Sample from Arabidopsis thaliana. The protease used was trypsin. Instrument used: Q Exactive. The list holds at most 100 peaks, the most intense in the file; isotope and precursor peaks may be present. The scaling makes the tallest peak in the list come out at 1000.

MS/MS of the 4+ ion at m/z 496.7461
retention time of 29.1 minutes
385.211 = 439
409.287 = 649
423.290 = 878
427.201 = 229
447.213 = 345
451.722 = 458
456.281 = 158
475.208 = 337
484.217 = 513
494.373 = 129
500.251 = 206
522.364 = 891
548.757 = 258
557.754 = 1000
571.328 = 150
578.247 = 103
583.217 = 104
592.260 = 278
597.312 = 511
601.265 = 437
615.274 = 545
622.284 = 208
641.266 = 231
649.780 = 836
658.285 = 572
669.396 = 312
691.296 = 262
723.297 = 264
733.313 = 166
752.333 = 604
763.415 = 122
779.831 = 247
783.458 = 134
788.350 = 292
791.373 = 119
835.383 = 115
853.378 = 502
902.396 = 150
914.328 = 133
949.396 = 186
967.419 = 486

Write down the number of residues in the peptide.
17 residues in total.

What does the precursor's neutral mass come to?
1982.955 Da, i.e. (m/z − 1.00728) × 4.

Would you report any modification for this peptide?
Yes. Reportable: oxidation on M6.

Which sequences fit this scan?
VPLVLM(ox)NSFNTHDDTHK
Conf.: 99%

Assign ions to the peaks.
557.754 → y9^2
522.364 → b5
649.780 → y11-17^2
409.287 → b4
752.333 → y6
658.285 → y11^2
615.274 → y5
484.217 → y8^2
853.378 → y7
967.419 → y8
601.265 → y10^2
475.208 → y8-18^2
669.396 → b6
788.350 → y13^2
592.260 → y10-18^2
723.297 → y12-17^2
779.831 → y13-17^2
427.201 → y7^2
500.251 → y4
949.396 → y8-18
783.458 → b7
494.373 → a5
791.373 → b14-18^2
835.383 → y7-18

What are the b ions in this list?
b4, b5, b6 and b7.

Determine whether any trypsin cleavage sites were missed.
No missed sites.

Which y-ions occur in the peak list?
y4, y5, y6, y7, y8, y9, y10, y11 and y13.